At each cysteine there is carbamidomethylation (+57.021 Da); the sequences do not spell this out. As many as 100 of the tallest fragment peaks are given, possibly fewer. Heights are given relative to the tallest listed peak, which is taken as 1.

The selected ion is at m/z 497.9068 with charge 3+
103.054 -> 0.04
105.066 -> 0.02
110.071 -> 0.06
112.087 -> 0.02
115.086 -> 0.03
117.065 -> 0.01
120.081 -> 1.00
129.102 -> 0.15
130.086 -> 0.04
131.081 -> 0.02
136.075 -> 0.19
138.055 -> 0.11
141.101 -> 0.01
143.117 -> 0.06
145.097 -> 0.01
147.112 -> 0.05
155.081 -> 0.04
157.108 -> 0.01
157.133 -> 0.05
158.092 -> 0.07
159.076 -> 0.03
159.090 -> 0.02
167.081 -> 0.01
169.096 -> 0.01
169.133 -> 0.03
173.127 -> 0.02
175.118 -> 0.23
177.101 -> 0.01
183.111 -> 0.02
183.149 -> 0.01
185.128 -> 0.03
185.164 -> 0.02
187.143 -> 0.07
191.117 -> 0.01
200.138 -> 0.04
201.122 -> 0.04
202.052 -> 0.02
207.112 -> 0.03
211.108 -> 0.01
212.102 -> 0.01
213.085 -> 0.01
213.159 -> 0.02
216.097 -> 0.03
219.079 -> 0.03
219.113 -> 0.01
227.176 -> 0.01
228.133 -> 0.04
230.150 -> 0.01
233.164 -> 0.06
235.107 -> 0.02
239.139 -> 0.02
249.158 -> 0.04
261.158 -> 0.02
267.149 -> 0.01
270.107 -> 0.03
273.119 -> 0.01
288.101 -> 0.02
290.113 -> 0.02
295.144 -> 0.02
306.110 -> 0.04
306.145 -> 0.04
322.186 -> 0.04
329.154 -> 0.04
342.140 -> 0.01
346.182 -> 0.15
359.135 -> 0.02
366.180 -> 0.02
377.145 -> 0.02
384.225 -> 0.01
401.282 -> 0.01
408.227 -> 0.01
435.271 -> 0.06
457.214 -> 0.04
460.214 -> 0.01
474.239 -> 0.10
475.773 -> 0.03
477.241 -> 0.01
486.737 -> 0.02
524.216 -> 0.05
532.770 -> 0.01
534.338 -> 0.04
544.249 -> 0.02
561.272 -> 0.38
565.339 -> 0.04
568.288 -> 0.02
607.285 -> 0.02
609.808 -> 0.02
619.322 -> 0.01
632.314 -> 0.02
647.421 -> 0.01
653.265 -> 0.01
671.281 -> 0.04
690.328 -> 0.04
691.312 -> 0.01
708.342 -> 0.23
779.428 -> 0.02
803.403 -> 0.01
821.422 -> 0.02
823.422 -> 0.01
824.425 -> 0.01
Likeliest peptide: AM(ox)SAFFLFSQGNR
Probability: 99%
Mods: oxidation on M2; Elemental formula: C67H98N18O19S; Share of listed intensity explained: 62%; Cleavages seen: 10 of 12; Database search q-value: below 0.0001; Protein: HMG box domain-containing protein (PTTT1_LOCUS4181, A0A8J9X166); Organism: Phaeodactylum tricornutum; Order not shown by the fragments: A1-M2, G11-N12
Labelled peaks: 112.087 -> immonium R-NH3, 120.081 -> immonium F, 131.081 -> SA-CO internal, 155.081 -> b2-CH4SO, 157.108 -> y1-H2O, 158.092 -> y1-NH3, 159.076 -> SA internal, 175.118 -> y1, 191.117 -> AF-CO internal, 207.112 -> FS-CO internal, 216.097 -> SQ internal, 219.079 -> b2, 219.113 -> AF internal, 233.164 -> FL-CO internal, 235.107 -> FS internal, 261.158 -> FL internal, 267.149 -> FF-CO internal, 273.119 -> SQG internal, 288.101 -> b3-H2O, 295.144 -> FF internal, 306.110 -> b3, 306.145 -> SAF internal, 329.154 -> y3-NH3, 346.182 -> y3, 359.135 -> b4-H2O, 366.180 -> AFF internal, 377.145 -> b4, 408.227 -> FFL internal, 457.214 -> y4-NH3, 460.214 -> b5-CH4SO, 474.239 -> y4, 524.216 -> b5, 544.249 -> y5-NH3, 561.272 -> y5, 607.285 -> b6-CH4SO, 653.265 -> b6-H2O, 671.281 -> b6, 690.328 -> y6-H2O, 691.312 -> y6-NH3, 708.342 -> y6, 821.422 -> y7

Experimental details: Source organism: Phaeodactylum tricornutum. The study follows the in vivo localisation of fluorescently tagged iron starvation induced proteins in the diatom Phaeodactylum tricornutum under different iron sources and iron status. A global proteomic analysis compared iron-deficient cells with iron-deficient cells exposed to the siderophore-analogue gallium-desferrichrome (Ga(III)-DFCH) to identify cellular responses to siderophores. The sample: material: cells. The proteins were cleaved with trypsin. Instrument = Q Exactive Plus.